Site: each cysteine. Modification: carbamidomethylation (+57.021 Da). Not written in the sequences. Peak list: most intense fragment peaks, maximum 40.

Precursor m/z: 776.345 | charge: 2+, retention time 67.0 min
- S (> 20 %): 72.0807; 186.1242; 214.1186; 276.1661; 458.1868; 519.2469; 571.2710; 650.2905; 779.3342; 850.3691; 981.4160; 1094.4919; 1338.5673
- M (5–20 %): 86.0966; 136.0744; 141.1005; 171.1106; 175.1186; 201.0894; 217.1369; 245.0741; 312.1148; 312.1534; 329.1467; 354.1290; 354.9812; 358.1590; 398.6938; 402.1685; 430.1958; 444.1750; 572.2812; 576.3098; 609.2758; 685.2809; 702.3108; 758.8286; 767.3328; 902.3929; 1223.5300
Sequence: NVDELMAEMQDTR [99%]
PTMs: none | Theoretical neutral mass: 1550.6705 Da | Intensity explained: 82% | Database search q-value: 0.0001 | Precursor neutral mass: 1550.675 Da
Peaks accounted for: imm V = 72.0807 | imm L/I = 86.0966 | y_1 = 175.1186 | a_2 = 186.1242 | b_2 = 214.1186 | int(DE) = 245.0741 | y_2 = 276.1661 | b_3-NH3 = 312.1148 | b_3 = 329.1467 | int(DEL) = 358.1590 | a_4 = 430.1958 | b_4 = 458.1868 | y_4 = 519.2469 | b_5 = 571.2710 | y_5 = 650.2905 | b_6-NH3 = 685.2809 | b_6 = 702.3108 | precursor-H2O++ = 767.3328 | y_6 = 779.3342 | y_7 = 850.3691 | b_8 = 902.3929 | y_8 = 981.4160 | y_9 = 1094.4919 | y_10 = 1223.5300 | y_11 = 1338.5673

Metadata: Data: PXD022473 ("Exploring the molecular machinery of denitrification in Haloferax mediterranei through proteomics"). Organism: Haloferax mediterranei ATCC 33500. Conditions of this sample: strain: R-4 (ATCC 33500); material: membrane fraction (detergent micelles); genotype: wild type; treatment: anaerobic with 50 mM nitrate (denitrifying); time: 6 days anaerobic incubation; medium: 20% salt water with 0.5% yeast extract; extract: Triton X-100 solubilised membrane proteins; method: reversed-phase peptide LC, positive ESI QTOF, Auto MS/MS. Enzyme used for proteolysis: trypsin. Tandem mass spectra were obtained by CID.